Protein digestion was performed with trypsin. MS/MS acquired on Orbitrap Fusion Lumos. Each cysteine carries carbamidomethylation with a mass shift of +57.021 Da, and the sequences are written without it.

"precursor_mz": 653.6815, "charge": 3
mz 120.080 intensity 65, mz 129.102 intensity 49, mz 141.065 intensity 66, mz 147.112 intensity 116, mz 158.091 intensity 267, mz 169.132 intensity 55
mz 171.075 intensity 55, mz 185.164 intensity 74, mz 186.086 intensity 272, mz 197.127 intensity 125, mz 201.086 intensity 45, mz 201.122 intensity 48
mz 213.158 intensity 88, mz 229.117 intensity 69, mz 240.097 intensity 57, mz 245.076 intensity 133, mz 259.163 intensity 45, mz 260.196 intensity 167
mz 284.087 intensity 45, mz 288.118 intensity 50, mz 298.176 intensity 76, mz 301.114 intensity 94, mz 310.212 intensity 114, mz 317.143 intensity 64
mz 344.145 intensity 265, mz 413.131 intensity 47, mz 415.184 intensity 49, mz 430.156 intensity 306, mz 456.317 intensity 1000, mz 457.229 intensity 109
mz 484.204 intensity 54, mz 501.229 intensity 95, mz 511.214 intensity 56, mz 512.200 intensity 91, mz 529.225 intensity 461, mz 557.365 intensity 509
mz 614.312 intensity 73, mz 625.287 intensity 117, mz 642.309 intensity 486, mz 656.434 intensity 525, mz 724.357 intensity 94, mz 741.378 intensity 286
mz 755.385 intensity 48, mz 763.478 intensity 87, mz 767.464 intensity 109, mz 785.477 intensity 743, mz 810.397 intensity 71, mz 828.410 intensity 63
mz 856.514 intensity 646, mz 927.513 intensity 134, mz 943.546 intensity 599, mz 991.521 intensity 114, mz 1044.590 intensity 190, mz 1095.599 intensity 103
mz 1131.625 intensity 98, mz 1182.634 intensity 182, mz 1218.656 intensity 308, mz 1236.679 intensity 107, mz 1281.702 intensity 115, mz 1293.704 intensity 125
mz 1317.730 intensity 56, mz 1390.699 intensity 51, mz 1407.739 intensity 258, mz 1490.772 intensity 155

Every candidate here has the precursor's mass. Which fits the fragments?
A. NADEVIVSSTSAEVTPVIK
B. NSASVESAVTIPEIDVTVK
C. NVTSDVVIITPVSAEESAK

A (NADEVIVSSTSAEVTPVIK).

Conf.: 99%
Assigned peaks: {"129.10": "y1-H2O", "147.11": "y1", "158.09": "a2", "169.13": "internal PV-CO", "185.16": "internal VI-CO", "186.09": "b2", "197.13": "internal PV", "201.09": "internal AE", "201.12": "internal VT", "213.16": "internal VI", "229.12": "internal EV", "245.08": "internal DE", "260.20": "y2", "284.09": "b3-NH3", "288.12": "internal SAE", "298.18": "internal VTP", "301.11": "b3", "310.21": "internal PVI", "344.15": "internal DEV", "413.13": "b4-NH3", "415.18": "internal ADEV", "430.16": "b4", "456.32": "y4", "457.23": "internal DEVI", "501.23": "a5", "511.21": "b5-H2O", "512.20": "b5-NH3", "529.23": "b5", "557.37": "y5", "614.31": "a6", "625.29": "b6-NH3", "642.31": "b6", "656.43": "y6", "724.36": "b7-NH3", "741.38": "b7", "767.46": "y7-H2O", "785.48": "y7", "810.40": "b8-H2O", "828.41": "b8", "856.51": "y8", "943.55": "y9", "1044.59": "y10", "1131.63": "y11", "1218.66": "y12", "1317.73": "y13"}